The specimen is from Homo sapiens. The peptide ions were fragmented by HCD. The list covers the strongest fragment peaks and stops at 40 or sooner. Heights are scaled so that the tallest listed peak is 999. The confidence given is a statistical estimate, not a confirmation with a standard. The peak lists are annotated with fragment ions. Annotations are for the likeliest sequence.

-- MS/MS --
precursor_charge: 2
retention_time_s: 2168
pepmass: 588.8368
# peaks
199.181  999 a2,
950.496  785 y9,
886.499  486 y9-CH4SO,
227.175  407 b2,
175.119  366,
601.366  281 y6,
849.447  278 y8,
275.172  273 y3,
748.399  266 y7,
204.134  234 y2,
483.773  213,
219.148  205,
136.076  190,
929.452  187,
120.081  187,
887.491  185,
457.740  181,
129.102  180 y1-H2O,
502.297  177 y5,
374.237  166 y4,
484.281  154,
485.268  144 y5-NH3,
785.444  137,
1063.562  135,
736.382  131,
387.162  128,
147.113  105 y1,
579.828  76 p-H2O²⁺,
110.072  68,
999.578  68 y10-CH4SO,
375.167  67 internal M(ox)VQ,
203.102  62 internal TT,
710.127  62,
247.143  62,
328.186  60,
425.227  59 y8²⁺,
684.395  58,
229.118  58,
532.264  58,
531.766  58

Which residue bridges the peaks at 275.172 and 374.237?
The match is valine (V): gap 99.065, residue mass 99.068.

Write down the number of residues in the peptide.
Residue count: 11.

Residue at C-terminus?
Residue: lysine (K).

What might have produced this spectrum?
* ILTTM(ox)VQVAGK (confidence 0.99)

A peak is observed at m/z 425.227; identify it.
For m/z 425.227, the assignment is y8²⁺: the last 8 residues (TMVQVAGK), charge 2+.

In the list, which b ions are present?
b2.

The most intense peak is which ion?
The peak at m/z 199.181 is assigned to a2, which represents the first 2 residues (IL), charge 1+, minus CO.